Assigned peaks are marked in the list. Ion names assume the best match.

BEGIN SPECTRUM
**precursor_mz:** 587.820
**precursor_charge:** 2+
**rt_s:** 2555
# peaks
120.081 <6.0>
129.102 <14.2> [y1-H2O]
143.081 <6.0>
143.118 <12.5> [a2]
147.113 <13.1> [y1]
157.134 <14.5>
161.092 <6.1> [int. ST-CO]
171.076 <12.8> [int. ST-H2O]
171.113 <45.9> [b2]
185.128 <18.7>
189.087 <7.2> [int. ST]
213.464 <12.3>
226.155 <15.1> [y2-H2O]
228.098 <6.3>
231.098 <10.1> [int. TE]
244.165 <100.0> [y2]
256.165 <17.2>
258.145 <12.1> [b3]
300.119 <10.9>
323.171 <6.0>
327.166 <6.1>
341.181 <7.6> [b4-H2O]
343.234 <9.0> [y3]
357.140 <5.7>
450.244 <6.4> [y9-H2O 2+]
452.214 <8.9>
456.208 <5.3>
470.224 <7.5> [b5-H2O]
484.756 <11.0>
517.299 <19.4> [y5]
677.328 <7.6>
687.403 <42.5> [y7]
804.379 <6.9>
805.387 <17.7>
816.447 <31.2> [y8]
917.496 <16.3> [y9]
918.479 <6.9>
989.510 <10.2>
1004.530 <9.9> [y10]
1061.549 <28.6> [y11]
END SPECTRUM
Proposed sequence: LGSTEVASSVPK
Estimated probability: 0.99
Modified residues: none; Chemical formula: C50H87N13O19; Source protein: YTH domain-containing family protein 2 (Ythdf2, Q91YT7); Taxon: Mus musculus; Residues whose order the peaks leave open: V6-A7

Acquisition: Organism: Mus musculus. Recorded for this sample: strain: mHippoE-2; material: hippocampal cell line lysate; extract: RNA pulldown, streptavidin-agarose, biotin elution. The digesting enzyme was trypsin. Data were collected on Q Exactive HF.